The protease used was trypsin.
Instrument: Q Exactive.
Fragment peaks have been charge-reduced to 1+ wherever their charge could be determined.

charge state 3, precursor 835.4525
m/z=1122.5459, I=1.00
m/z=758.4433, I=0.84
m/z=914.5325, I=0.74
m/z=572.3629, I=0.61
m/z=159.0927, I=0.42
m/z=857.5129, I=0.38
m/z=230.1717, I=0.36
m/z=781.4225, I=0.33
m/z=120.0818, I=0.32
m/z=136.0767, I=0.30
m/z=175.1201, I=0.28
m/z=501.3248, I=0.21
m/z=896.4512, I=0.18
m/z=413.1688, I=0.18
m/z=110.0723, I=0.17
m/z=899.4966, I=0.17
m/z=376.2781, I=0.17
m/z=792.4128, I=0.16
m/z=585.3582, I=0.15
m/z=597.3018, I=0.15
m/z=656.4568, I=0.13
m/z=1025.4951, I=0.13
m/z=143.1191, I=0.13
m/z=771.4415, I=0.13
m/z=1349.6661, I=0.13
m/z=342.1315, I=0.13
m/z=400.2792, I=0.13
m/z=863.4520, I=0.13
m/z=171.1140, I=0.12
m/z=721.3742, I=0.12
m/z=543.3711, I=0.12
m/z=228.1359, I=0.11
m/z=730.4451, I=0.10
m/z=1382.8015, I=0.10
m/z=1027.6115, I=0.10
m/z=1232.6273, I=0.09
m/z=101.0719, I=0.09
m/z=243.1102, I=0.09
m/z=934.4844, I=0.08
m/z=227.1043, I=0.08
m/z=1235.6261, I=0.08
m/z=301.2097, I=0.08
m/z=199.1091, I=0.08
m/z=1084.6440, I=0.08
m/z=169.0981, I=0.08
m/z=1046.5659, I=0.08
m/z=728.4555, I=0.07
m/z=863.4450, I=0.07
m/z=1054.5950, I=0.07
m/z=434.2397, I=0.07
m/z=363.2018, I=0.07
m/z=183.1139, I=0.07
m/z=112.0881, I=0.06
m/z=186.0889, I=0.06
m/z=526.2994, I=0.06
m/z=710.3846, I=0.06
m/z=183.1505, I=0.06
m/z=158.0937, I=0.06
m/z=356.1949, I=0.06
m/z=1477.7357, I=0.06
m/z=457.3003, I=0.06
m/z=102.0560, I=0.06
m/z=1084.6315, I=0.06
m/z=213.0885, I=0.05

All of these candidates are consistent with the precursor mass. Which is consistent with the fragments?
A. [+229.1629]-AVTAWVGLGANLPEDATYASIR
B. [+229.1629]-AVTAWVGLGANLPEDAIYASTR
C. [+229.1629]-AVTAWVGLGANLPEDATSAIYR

Candidate B. Matching the b and y ions to the spectrum gives 19 for A, 22 for B and 19 for C.

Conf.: 99%
Peak identities: E immonium = 102.06, R-NH3 immonium = 112.09, Y immonium = 136.08, internal GL-CO = 143.12, y1-NH3 = 158.09, W immonium = 159.09, internal GL = 171.11, y1 = 175.12, internal AN = 186.09, internal PE-CO = 199.11, internal PE = 227.10, internal NL = 228.14, whole tag = 230.17, internal GAN = 243.11, b1 = 301.21, internal PED = 342.13, internal LGAN = 356.19, y3 = 363.20, b2 = 400.28, internal PEDA = 413.17, y4 = 434.24, b3 = 501.32, b4 = 572.36, y5 = 597.30, y6 = 710.38, a5 = 730.45, b5 = 758.44, y7 = 781.42, b6 = 857.51, y8 = 896.45, b7 = 914.53, y9 = 1025.50, b8 = 1027.61, b9 = 1084.63, y10 = 1122.55, y11 = 1235.63, y12 = 1349.67, b12 = 1382.80, y14 = 1477.74